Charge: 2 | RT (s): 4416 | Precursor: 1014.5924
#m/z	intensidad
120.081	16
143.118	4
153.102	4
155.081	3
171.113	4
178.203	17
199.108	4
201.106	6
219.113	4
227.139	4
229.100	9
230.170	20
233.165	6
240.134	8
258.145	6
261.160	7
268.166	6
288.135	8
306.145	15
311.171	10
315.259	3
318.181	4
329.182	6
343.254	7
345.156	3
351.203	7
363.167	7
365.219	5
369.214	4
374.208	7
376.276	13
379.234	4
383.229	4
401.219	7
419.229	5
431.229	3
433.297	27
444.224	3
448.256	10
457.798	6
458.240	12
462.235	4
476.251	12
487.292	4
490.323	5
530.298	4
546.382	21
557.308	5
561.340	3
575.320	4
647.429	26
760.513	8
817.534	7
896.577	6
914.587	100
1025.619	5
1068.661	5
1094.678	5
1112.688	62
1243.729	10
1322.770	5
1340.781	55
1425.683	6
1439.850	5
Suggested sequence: GISAFLVPMPTPGLTLGK[TMT6plex]
Estimated confidence: 0.99
Chemical formula: C92[13C]4H159N20[15N]O24S; Precursor error: +0.5 ppm; Share of listed intensity explained: 80%; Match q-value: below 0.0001; From protein: Short-chain specific acyl-CoA dehydrogenase, mitochondrial (Acads, Q07417); Precursor neutral mass: 2027.170 Da
Labelled peaks: imm. F (120.081) | a2+ (143.118) | b2-H2O+ (153.102) | internal PG (155.081) | b2+ (171.113) | internal PT (199.108) | internal PM-CO (201.106) | internal AF (219.113) | internal PM (229.100) | cleaved tag (230.170) | internal FL-CO (233.165) | b3-H2O+ (240.134) | b3+ (258.145) | internal FL (261.160) | internal PGL (268.166) | internal SAF-H2O (288.135) | internal SAF (306.145) | b4-H2O+ (311.171) | b4+ (329.182) | internal TPGL (369.214) | y1+ (376.276) | internal ISAF (419.229) | y2+ (433.297) | a5+ (448.256) | b5-H2O+ (458.240) | b5+ (476.251) | y3+ (546.382) | y4+ (647.429) | y5+ (760.513) | y6+ (817.534) | y7-H2O+ (896.577) | y7+ (914.587) | y9-H2O+ (1094.678) | y9+ (1112.688) | y10+ (1243.729) | y11-H2O+ (1322.770) | y11+ (1340.781) | y12+ (1439.850)

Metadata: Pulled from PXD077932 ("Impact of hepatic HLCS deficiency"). Source species: Mus musculus. Sample conditions: run type: fraction series; material: liver; genotype: Hlcs floxed; time: 24 h fasted; tmt mix: eGFP-injected control and iCre-injected Hlcs liver knockout; fraction: 12. The enzyme used for digestion was trypsin. Spectra were acquired by HCD fragmentation; the instrument was Orbitrap Fusion Lumos.